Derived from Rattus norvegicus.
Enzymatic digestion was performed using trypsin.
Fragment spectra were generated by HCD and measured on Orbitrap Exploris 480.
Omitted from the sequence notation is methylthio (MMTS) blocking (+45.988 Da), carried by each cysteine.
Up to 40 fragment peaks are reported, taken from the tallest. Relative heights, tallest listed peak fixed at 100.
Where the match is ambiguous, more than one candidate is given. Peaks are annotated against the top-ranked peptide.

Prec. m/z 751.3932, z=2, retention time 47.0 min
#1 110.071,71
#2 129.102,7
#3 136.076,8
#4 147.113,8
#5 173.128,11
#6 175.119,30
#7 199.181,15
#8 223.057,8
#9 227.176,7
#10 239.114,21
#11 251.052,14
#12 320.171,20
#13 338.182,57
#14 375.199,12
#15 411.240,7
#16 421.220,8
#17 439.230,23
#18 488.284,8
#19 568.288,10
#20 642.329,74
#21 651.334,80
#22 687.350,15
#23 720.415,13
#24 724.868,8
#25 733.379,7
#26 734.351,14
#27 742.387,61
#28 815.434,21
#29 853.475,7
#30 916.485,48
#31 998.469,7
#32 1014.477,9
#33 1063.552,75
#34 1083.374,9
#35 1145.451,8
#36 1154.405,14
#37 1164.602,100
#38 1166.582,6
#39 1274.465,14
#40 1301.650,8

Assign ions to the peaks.
* 175.119 = y1 +R
* 375.199 = y3 +AE
* 488.284 = y4 +I
* 815.434 = y7 +NNV
* 916.485 = y8 +T
* 1063.552 = y9 +F
* 1164.602 = y10 +T
* 1301.650 = y11 +H
* 651.334 = y11^2+
* 338.182 = b3 +SLH
* 439.230 = b4 +T
* 687.350 = b6 +FT
* 642.329 = y11-18^2+
* 320.171 = b3-18
* 421.220 = b4-18
* 568.288 = b5-18
* 173.128 = a2
* 742.387 = parent-18^2+
* 239.114 = internal HT
* 110.071 = H immonium

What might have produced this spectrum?
1. SLHTFTNNVIAER: 99%